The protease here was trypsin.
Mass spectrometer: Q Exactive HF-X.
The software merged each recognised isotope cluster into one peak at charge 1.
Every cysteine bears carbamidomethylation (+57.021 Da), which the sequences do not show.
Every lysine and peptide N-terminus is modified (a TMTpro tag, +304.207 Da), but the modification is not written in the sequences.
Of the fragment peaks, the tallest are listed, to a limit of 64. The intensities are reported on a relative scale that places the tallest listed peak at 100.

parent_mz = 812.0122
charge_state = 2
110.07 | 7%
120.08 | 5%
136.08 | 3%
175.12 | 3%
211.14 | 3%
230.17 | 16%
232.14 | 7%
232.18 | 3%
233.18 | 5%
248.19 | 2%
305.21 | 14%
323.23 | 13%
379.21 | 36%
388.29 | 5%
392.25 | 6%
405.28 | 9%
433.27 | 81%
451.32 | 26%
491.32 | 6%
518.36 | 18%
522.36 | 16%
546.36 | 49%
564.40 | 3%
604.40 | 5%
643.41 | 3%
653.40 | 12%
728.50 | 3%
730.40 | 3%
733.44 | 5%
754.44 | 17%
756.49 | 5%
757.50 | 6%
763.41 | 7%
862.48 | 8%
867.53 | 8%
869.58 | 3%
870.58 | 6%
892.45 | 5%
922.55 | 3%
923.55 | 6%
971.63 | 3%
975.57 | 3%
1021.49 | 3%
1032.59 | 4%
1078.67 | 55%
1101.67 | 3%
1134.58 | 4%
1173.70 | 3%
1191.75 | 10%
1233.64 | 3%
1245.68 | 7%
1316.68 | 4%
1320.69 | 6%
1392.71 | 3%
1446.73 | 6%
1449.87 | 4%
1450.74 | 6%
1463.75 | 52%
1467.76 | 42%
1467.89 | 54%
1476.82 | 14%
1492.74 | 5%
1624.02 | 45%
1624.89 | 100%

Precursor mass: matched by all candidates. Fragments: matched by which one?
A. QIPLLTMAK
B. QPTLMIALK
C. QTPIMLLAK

Option A, QIPLLTMAK. Match counts for b and y ions: 11 for A, 3 for B and 4 for C.

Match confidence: 99%
Ions assigned:
cleaved tag	305.21
a1	405.28
b1	433.27
y1	451.32
a2	518.36
y2	522.36
b2	546.36
b3	643.41
y3	653.40
a4	728.50
y4	754.44
b4	756.49
y5	867.53
b5	869.58
b7	1101.67